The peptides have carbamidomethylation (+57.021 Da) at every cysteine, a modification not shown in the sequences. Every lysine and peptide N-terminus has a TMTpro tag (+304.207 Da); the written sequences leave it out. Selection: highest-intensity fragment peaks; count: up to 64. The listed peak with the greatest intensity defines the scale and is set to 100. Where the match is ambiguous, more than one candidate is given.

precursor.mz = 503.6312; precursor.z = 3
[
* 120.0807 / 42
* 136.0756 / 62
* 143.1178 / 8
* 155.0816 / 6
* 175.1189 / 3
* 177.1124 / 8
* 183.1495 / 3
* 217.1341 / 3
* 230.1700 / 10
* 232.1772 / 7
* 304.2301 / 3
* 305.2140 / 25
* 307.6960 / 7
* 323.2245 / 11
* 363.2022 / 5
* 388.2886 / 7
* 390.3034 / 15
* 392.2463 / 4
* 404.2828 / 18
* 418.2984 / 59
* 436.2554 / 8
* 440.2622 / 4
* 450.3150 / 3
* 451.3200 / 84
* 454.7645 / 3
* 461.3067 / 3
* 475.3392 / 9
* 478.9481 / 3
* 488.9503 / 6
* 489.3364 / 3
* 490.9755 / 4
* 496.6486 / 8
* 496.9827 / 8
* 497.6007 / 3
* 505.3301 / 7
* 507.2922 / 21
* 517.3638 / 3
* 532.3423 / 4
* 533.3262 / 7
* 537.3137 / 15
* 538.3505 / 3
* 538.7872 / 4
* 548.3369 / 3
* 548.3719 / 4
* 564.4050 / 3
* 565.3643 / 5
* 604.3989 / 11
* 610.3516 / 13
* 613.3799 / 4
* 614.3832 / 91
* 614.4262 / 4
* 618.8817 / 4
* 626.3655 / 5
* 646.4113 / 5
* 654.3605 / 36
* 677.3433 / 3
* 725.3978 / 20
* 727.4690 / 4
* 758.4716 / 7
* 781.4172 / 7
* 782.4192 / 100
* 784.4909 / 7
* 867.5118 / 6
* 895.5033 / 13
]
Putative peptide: MAFAGIYK
ID confidence: 99%
Theoretical neutral mass: 1507.8718 Da; Error: -0.0 ppm; Explained intensity: 60%; Backbone bonds with an ion: 7 of 7; Precursor neutral mass: 1507.872 Da; Stretches of unproven order: none
Fragment annotation: 120.08 imm F, 136.08 imm Y, 305.21 intact tag, 307.70 y_2^2+, 436.26 b_1, 451.32 y_1, 507.29 b_2, 614.38 y_2, 626.37 a_3, 654.36 b_3, 725.40 b_4, 727.47 y_3, 782.42 b_5, 784.49 y_4, 867.51 a_6, 895.50 b_6

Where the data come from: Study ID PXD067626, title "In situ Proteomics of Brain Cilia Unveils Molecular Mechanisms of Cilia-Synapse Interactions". Species of origin: Mus musculus. Sample conditions: extract: streptavidin-enriched biotinylated proteins; fraction: fraction 11. Enzyme used for proteolysis: trypsin. The experiment used HCD for fragmentation.